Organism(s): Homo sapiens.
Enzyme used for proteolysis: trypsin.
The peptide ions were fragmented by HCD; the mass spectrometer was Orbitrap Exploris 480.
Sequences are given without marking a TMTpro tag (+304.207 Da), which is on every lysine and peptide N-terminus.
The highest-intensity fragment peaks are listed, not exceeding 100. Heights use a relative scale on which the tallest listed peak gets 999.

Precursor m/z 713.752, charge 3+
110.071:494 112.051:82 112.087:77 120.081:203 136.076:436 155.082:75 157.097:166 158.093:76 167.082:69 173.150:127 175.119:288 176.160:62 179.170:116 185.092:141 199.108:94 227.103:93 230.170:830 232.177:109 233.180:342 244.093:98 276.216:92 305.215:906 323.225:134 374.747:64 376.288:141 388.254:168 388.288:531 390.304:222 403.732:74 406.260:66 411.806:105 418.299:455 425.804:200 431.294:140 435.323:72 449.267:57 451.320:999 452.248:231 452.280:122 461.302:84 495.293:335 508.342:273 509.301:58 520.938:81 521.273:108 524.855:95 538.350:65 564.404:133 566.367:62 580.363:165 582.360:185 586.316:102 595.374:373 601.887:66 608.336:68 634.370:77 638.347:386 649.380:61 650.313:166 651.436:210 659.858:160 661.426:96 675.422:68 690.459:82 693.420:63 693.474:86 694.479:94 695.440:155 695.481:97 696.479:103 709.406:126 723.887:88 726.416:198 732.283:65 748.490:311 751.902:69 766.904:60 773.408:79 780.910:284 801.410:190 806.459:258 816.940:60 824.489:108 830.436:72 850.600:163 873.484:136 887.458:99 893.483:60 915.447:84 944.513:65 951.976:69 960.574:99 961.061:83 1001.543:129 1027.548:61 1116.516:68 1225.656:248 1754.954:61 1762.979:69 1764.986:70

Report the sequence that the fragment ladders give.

At charge 3+, a precursor m/z of 713.752 gives a neutral mass of 2138.234 Da.

y ions: C-terminus first, starting mass water plus a proton (19.018):
y1 451.320: +432.302 = K(+304.21)
y2 508.342: +57.022 = G
y3 595.374: +87.032 = S
y4 726.416: +131.042 = M
y5 873.484: +147.068 = F
y6 944.513: +71.029 = A
The whole peptide (MH+) lies 1194.73 above the last y ion, matching an unassigned stretch

b series, N-terminal end first, starting from the mass of a proton (1.007):
b1 418.299: +417.292 = L/I with the terminal +304.21
b2 850.600: +432.301 = K(+304.21)

Across the two ladders, b 850.600 to the complement of y 944.513: 345.14 = an unassigned stretch

That gives LK<gap 345.14>AFMSGK; these steps do not settle the rest. Mass does not tell L from I, so L stands for either.

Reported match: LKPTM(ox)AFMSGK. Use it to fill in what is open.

PTM(ox) weighs 345.136, for the gap of 345.14.
Calculated mass 2138.241 Da; observed 2138.234 Da.

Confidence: high
Labelled peaks: y1 = 451.320; whole tag = 305.215; b1 = 418.299; y3 = 595.374; y2 = 508.342; y9-CH4SO = 1225.656; a1 = 390.304; F immonium = 120.081; b2++ = 425.804; y4 = 726.416; b2 = 850.600; y5 = 873.484; b4++ = 524.855; y6 = 944.513